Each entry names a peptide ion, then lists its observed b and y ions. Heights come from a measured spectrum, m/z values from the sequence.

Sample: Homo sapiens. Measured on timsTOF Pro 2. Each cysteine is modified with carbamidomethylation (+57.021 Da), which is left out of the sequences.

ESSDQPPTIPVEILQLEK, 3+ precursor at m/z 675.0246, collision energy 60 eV
* 389.239 <5000> = y3
* 419.141 <5762> = b4
* 517.298 <7393> = y4
* 534.819 <9238> = y9++
* 591.361 <5435> = y10++
* 630.382 <3914> = y5
* 743.466 <5977> = y6
* 872.509 <5654> = y7
* 971.577 <4456> = y8
* 1068.630 <10000> = y9

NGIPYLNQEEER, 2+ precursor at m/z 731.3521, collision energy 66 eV
* 304.162 <9067> = y2
* 382.208 <9731> = b4
* 433.204 <5469> = y3
* 545.272 <2534> = b5
* 562.247 <3333> = y4
* 690.305 <1200> = y5
* 804.348 <4399> = y6
* 917.432 <10000> = y7
* 1080.496 <8135> = y8
* 1177.548 <2932> = y9

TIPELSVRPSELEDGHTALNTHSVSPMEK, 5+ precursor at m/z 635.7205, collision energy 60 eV
* 215.139 <8584> = b2
* 276.155 <5151> = y2
* 407.196 <10000> = y3
* 497.290 <7070> = b9++
* 504.249 <8486> = y4
* 508.247 <6768> = y9++
* 540.806 <5654> = b10++
* 591.281 <1010> = y5
* 690.349 <4749> = y6
* 776.383 <5962> = y14++
* 777.381 <5049> = y7
* 804.894 <3333> = y15++
* 914.440 <5352> = y8
* 1015.488 <5557> = y9
* 1091.508 <3838> = y20++
* 1209.647 <2627> = b11
* 1242.615 <4443> = y11
* 1292.654 <3333> = b24++
* 1313.652 <5049> = y12

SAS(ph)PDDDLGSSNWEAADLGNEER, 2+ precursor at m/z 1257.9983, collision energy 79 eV
* 175.119 <4465> = y1
* 304.162 <4226> = y2
* 326.075 <10000> = b3
* 433.204 <1666> = y3
* 538.154 <1964> = b5
* 547.247 <3750> = y4
* 604.269 <3928> = y5
* 653.181 <2678> = b6
* 717.353 <8394> = y6
* 768.208 <4404> = b7
* 832.380 <4822> = y7
* 881.292 <3333> = b8
* 903.417 <3154> = y8
* 938.314 <536> = b9
* 974.454 <2739> = y9
* 1025.346 <1904> = b10
* 1103.496 <5894> = y10
* 1112.378 <2084> = b11
* 1289.576 <3452> = y11
* 1403.619 <3154> = y12
* 1412.500 <2620> = b13
* 1490.651 <5479> = y13
* 1541.543 <1428> = b14
* 1577.683 <2024> = y14
* 1612.580 <2202> = b15
* 1634.704 <6069> = y15
* 1798.644 <2917> = b17
* 1862.815 <893> = y17

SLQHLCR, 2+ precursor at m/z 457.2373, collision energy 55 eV
* 175.119 <4392> = y1
* 335.150 <3584> = y2
* 448.234 <9595> = y3
* 466.241 <3179> = b4
* 579.325 <4219> = b5
* 713.351 <10000> = y5
* 739.356 <1849> = b6
* 826.435 <2023> = y6

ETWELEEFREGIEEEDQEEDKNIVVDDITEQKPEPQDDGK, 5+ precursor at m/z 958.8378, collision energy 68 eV
* 204.134 <7808> = y2
* 417.177 <8354> = b3
* 546.219 <7534> = b4
* 562.247 <8628> = y5
* 659.299 <6162> = y6
* 659.304 <3699> = b5
* 686.323 <7397> = y12++
* 703.815 <10000> = b11++
* 742.865 <10000> = y13++
* 788.346 <6987> = b6
* 885.395 <8218> = y8
* 1013.490 <2739> = y9
* 1013.502 <1781> = y18++
* 1070.524 <9590> = y19++
* 1270.591 <5342> = y11
* 1371.639 <8628> = y12
* 1439.630 <4385> = b23++

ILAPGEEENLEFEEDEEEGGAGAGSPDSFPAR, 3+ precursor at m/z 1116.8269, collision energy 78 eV
* 227.175 <3022> = b2
* 246.156 <1511> = y2
* 298.213 <2983> = b3
* 343.209 <10000> = y3
* 395.198 <3372> = y7++
* 395.265 <1666> = b4
* 490.277 <1744> = y4
* 577.309 <4690> = y5
* 581.329 <2209> = b6
* 595.283 <3101> = y13++
* 692.336 <2869> = y6
* 710.372 <969> = b7
* 789.389 <3567> = y7
* 839.415 <1938> = b8
* 876.421 <4419> = y8
* 933.442 <7520> = y9
* 953.457 <1976> = b9
* 1004.480 <2094> = y10
* 1061.501 <2441> = y11
* 1066.542 <3643> = b10
* 1132.538 <3333> = y12
* 1189.560 <1666> = y13
* 1195.584 <2598> = b11
* 1246.581 <2751> = y14
* 1342.652 <2325> = b12
* 1375.624 <1783> = y15
* 1471.695 <388> = b13
* 1504.666 <2365> = y16
* 1526.134 <2791> = y29++
* 1600.738 <2094> = b14
* 1715.765 <388> = b15
* 1748.736 <1783> = y18
* 1844.807 <969> = b16

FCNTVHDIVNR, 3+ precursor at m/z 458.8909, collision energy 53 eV
* 175.119 <4358> = y1
* 251.161 <3076> = y4++
* 289.162 <4768> = y2
* 308.106 <3230> = b2
* 380.166 <2820> = b6++
* 388.230 <3640> = y3
* 422.149 <2922> = b3
* 494.221 <3845> = b8++
* 501.314 <10000> = y4
* 534.283 <2615> = y9++
* 616.341 <8052> = y5
* 753.400 <9126> = y6
* 852.469 <461> = y7
* 953.516 <513> = y8
* 1067.559 <1897> = y9